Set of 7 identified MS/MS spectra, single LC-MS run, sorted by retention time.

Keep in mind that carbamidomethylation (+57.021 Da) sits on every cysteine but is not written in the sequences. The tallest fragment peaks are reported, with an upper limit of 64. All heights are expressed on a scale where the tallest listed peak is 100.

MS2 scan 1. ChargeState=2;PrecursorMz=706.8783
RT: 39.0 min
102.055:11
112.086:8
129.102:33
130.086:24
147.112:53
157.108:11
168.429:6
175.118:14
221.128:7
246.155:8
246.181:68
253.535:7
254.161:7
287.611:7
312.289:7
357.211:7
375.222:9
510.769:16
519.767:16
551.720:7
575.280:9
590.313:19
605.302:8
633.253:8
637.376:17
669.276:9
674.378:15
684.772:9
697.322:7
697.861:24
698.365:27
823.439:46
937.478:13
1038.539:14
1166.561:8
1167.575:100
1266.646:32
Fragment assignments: {"147.112": "y1", "246.181": "y2", "375.222": "y3", "590.313": "y5", "254.161": "b2", "637.376": "b6", "823.439": "b8", "937.478": "b9", "1038.539": "b10", "519.767": "b10(2+)", "1167.575": "b11", "1266.646": "b12", "129.102": "y1-H2O", "130.086": "y1-NH3", "357.211": "y3-H2O", "510.769": "b10-H2O(2+)", "575.280": "b11-H2O(2+)", "697.861": "precursor-H2O(2+)", "698.365": "precursor-NH3(2+)", "102.055": "immonium E", "112.086": "immonium R-NH3"}
Peptide call: RPVNAVADNTEVK
Match confidence: firm
Lower-ranked matches: nothing close
Mods: none
Bonds covered: 7 of 12
Measured neutral mass: 1411.742 Da

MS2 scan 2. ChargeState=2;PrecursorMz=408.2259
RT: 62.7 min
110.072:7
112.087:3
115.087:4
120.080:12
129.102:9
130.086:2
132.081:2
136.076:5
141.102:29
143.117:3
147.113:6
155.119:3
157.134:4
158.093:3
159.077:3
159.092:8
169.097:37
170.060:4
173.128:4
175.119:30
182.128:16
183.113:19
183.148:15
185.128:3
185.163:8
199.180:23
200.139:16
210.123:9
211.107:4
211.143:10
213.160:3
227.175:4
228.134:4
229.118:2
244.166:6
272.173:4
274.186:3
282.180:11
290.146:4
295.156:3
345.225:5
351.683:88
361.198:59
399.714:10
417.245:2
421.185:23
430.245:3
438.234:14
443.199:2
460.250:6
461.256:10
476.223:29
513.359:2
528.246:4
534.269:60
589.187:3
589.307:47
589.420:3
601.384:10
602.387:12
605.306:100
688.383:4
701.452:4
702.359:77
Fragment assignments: {"175.119": "y1", "290.146": "y2", "421.185": "y3", "534.269": "y4", "605.306": "y5", "702.359": "y6", "351.683": "y6(2+)", "211.143": "b2", "282.180": "b3", "158.093": "y1-NH3", "183.148": "a2", "399.714": "precursor-NH3(2+)", "141.102": "int PA-CO", "157.134": "int AL-CO", "169.097": "int PA", "185.128": "int AL", "528.246": "int PALMD", "112.087": "immonium R-NH3"}
Peptide call: IPALMDR
Match confidence: firm
Lower-ranked matches: nothing close
Mods: none
Bonds covered: 6 of 6
Measured neutral mass: 814.437 Da

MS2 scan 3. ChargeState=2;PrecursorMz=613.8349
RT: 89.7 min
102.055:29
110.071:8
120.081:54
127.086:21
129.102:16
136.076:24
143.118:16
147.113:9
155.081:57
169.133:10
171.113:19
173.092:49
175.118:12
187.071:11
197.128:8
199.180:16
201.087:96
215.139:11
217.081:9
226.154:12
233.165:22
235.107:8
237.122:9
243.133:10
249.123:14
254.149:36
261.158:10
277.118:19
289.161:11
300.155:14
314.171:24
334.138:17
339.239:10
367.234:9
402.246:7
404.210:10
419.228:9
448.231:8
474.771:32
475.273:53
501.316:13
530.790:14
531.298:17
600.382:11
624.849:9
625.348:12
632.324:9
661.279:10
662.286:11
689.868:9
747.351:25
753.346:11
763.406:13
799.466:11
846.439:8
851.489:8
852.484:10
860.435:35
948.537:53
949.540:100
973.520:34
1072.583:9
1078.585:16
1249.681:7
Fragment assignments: {"147.113": "y1", "404.210": "y4", "632.324": "y6", "747.351": "y7", "860.435": "y8", "973.520": "y9", "1072.583": "y10", "155.081": "b2", "254.149": "b3", "367.234": "b4", "129.102": "y1-H2O", "127.086": "a2", "226.154": "a3", "339.239": "a4", "102.055": "immonium E"}
Peptide call: GPVLLDLDGAEK
Match confidence: firm
Lower-ranked matches: nothing close
Mods: none
Bonds covered: 7 of 11
Measured neutral mass: 1225.655 Da
Another precursor seems to contribute: AEIFEGLEPGGHVVLNR, charge 3, m/z 612.99; its peaks: y1 175.118, b2 201.087, y2 289.161, b3 314.171, y3 402.246, y4 501.316, y5 600.382, y8 851.489, y9 948.537

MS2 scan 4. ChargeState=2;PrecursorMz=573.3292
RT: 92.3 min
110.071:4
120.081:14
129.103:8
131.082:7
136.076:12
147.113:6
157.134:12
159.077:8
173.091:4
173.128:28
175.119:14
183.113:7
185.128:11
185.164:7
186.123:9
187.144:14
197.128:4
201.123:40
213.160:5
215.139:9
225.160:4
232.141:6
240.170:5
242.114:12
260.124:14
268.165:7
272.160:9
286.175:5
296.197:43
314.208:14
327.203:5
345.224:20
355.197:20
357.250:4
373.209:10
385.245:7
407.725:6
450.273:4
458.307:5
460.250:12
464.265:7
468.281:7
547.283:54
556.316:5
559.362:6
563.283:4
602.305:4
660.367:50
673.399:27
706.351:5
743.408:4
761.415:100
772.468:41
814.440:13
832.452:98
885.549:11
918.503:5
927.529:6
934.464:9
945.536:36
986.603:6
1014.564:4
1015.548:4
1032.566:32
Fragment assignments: {"175.119": "y1", "345.224": "y3", "460.250": "y4", "547.283": "y5", "660.367": "y6", "761.415": "y7", "832.452": "y8", "945.536": "y9", "1032.566": "y10", "201.123": "b2", "314.208": "b3", "385.245": "b4", "743.408": "y7-H2O", "814.440": "y8-H2O", "407.725": "y8-H2O(2+)", "927.529": "y9-H2O", "464.265": "y9-H2O(2+)", "1014.564": "y10-H2O", "1015.548": "y10-NH3", "183.113": "b2-H2O", "296.197": "b3-H2O", "468.281": "b5-H2O", "173.128": "a2", "357.250": "a4", "157.134": "int LA-CO", "173.091": "int AT", "185.128": "int LA", "187.144": "int TL-CO", "197.128": "int TL-H2O", "215.139": "int TL", "268.165": "int LAT-H2O", "272.160": "int SLA", "286.175": "int LAT", "373.209": "int SLAT"}
Peptide call: LSLATLSDVAR
Match confidence: firm
Lower-ranked matches: nothing close
Mods: none
Bonds covered: 9 of 10
Measured neutral mass: 1144.644 Da

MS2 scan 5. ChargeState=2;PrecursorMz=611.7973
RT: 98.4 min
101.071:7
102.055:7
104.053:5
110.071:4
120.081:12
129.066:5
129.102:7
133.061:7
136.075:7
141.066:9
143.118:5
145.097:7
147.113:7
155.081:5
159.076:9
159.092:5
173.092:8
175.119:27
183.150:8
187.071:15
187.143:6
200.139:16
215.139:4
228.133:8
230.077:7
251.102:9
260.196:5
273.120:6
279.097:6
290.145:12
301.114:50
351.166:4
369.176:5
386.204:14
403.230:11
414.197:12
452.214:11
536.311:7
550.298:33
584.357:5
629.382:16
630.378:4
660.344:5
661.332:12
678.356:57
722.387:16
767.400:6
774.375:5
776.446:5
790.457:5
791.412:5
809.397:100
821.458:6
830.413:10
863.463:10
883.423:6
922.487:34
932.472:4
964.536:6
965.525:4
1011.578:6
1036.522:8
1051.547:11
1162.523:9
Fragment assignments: {"175.119": "y1", "290.145": "y2", "403.230": "y3", "550.298": "y4", "678.356": "y5", "809.397": "y6", "922.487": "y7", "1036.522": "y8", "187.071": "b2", "301.114": "b3", "414.197": "b4", "386.204": "y3-NH3", "660.344": "y5-H2O", "661.332": "y5-NH3", "159.076": "a2", "273.120": "a3", "200.139": "int NL-CO", "228.133": "int NL", "230.077": "int DN", "101.071": "immonium Q", "104.053": "immonium M", "120.081": "immonium F"}
Peptide call: ADNLMQFIDR
Match confidence: firm
Lower-ranked matches: nothing close
Mods: none
Bonds covered: 8 of 9
Measured neutral mass: 1221.580 Da

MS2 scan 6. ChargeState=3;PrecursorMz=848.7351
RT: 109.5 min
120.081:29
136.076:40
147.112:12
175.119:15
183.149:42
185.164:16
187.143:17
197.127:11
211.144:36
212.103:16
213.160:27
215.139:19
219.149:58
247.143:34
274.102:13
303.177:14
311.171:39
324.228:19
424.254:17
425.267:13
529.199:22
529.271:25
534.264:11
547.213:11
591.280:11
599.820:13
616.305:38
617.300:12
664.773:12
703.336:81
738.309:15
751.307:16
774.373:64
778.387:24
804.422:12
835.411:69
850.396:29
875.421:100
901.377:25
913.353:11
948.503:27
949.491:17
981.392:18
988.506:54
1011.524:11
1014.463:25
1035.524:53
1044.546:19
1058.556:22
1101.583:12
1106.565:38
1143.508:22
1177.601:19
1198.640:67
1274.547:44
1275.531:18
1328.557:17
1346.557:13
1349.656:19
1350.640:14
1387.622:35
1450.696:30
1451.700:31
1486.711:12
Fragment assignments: {"175.119": "y1", "303.177": "y3", "529.271": "y5", "616.305": "y6", "703.336": "y7", "774.373": "y8", "875.421": "y9", "988.506": "y10", "1101.583": "y11", "1198.640": "y12", "599.820": "y12(2+)", "547.213": "b5", "751.307": "b7", "981.392": "b9", "1346.557": "b12", "1328.557": "b12-H2O", "324.228": "int PIL", "120.081": "immonium F", "136.076": "immonium Y"}
Peptide call: EM(ox)GNVGFTEYTTPILTASSPEGAR
Match confidence: firm
Lower-ranked matches: nothing close
Mods: oxidation on M2
Bonds covered: 13 of 23
Measured neutral mass: 2543.183 Da
Another precursor seems to contribute: FVTGDAASLGPFGSGWK, charge 2, m/z 848.92; its peaks: y1 147.112, b2 247.143, y5 534.264, b6 591.280, y7 778.387, y8 835.411, y10 1035.524, y11 1106.565, y12 1177.601, y15 1450.696

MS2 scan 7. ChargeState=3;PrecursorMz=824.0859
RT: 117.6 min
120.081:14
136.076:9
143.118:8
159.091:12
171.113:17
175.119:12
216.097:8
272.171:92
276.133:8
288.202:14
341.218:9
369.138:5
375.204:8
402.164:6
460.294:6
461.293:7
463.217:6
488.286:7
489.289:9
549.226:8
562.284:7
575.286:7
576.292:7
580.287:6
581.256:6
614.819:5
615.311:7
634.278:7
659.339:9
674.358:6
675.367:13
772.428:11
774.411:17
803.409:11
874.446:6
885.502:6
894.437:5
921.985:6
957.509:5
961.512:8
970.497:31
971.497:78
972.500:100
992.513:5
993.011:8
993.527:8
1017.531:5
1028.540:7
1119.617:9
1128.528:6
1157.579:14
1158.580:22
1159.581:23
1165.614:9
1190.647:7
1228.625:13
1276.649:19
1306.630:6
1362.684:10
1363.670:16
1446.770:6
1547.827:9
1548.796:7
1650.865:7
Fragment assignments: {"175.119": "y1", "272.171": "y2", "971.497": "y9", "1028.540": "y10", "1165.614": "y11", "1547.827": "y15", "774.411": "y15(2+)", "961.512": "y19(2+)", "402.164": "b4", "549.226": "b5", "276.133": "int GFA", "375.204": "int GFAV", "120.081": "immonium F"}
Peptide call: ADTNFGFAVPVSVHGVDGSILDPR
Match confidence: good
Lower-ranked matches: nothing close
Mods: none
Bonds covered: 8 of 23
Measured neutral mass: 2469.236 Da

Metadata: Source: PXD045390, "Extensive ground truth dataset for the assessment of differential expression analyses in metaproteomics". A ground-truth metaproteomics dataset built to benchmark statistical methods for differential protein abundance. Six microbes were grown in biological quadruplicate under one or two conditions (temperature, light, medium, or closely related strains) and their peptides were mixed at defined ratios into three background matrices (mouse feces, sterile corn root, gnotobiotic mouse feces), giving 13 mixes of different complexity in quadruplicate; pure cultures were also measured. Protease used: trypsin. Note that the data were acquired on Orbitrap Exploris 480 with HCD fragmentation.